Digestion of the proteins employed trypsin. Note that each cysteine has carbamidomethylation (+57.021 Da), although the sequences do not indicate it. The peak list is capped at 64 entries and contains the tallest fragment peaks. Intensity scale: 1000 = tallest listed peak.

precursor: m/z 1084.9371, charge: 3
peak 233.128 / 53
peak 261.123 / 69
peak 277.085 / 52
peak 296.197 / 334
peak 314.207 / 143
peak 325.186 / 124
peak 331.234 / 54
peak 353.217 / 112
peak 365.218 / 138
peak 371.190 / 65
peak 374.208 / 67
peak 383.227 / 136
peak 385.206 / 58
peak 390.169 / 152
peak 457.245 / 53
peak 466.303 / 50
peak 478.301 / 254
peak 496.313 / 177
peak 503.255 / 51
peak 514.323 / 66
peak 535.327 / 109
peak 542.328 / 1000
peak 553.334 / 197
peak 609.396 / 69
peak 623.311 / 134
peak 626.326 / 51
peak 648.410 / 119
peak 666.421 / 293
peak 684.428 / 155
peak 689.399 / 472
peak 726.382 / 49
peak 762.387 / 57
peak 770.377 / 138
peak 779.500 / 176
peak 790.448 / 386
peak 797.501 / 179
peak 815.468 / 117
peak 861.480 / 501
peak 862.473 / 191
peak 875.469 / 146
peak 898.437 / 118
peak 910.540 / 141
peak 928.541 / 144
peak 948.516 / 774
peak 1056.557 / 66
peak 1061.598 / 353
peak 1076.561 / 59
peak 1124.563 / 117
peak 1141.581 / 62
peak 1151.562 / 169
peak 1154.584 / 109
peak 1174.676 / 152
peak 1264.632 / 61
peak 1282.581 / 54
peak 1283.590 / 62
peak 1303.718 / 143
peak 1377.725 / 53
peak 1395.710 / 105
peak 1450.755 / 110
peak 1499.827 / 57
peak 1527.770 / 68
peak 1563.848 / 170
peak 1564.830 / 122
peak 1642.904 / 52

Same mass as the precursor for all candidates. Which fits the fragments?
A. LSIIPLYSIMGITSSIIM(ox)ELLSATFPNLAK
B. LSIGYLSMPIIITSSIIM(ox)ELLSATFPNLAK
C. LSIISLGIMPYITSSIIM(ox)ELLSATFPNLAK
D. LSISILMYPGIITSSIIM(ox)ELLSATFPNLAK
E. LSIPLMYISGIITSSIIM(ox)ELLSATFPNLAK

Candidate C: LSIISLGIMPYITSSIIM(ox)ELLSATFPNLAK.

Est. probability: 99%
Fragment annotation:
233.128: int(PY-CO)
261.123: int(PY)
277.085: int(M(ox)E)
296.197: b_3-H2O
314.207: b_3
325.186: int(PNL)
331.234: y_3
374.208: int(PYI)
390.169: int(IM(ox)E)
496.313: b_5-H2O
503.255: int(IIM(ox)E)
514.323: b_5
542.328: y_5
609.396: b_6-H2O
666.421: b_7-H2O
684.428: b_7
689.399: y_6
779.500: b_8-H2O
790.448: y_7
797.501: b_8
861.480: y_8
910.540: b_9-H2O
928.541: b_9
948.516: y_9
1061.598: y_10
1174.676: y_11
1303.718: y_12
1450.755: y_13
1563.848: y_14